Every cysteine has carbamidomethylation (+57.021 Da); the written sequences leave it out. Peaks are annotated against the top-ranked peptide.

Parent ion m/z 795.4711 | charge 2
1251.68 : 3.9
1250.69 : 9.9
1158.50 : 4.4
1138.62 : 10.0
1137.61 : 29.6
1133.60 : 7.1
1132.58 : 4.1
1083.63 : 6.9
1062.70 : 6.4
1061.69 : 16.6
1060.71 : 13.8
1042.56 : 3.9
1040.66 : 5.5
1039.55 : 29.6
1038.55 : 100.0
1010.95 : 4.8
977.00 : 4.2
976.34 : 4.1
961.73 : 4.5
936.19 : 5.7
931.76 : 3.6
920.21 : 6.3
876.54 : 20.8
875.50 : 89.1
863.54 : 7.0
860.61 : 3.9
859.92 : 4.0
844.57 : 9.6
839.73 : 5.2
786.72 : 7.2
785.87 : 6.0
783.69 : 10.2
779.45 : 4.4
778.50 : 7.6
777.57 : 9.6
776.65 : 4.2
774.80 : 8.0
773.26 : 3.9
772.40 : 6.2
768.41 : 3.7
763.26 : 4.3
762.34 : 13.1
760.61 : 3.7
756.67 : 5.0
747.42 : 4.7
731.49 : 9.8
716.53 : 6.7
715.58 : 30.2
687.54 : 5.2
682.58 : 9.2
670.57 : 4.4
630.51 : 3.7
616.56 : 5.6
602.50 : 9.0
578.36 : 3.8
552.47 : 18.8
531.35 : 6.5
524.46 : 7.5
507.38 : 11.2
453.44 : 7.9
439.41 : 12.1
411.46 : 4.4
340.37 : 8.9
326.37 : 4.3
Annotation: {"507.38": "y4", "578.36": "y5 +A", "875.50": "y8 +PSL", "1038.55": "y9 +Y", "1137.61": "y10 +V", "1250.69": "y11 +L", "682.58": "y12(2+) +L", "340.37": "b3 +LLL", "453.44": "b4 +L", "552.47": "b5 +V", "715.58": "b6 +Y", "1083.63": "b10", "524.46": "a5", "687.54": "a6", "716.53": "b6 iso1", "876.54": "y8 iso1", "1039.55": "y9 iso1", "1138.62": "y10 iso1", "1251.68": "y11 iso1"}
Candidate sequences:
1) LLLLVYPSLASICK (very high)
Modified residues: only the fixed ones; Chemical formula: C75H128N16O19S; Monoisotopic mass: 1588.9262 Da; Precursor error: +0.9 ppm; Matched intensity: 59%; Bonds covered: 7 of 13; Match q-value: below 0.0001; Observed mass: 1588.928 Da

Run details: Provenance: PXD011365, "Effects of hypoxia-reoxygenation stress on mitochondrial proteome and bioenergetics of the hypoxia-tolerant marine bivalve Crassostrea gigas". The sample derives from Magallana gigas. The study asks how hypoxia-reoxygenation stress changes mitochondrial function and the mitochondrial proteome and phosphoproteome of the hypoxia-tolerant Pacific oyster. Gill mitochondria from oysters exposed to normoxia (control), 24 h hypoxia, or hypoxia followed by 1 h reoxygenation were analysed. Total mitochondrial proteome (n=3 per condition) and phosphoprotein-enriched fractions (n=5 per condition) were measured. Sample conditions: material: gill mitochondria; extract: phosphoprotein-enriched mitochondrial proteins. Proteins were cut into peptides with trypsin. MS2 resolution: low (0.5 m/z tolerance).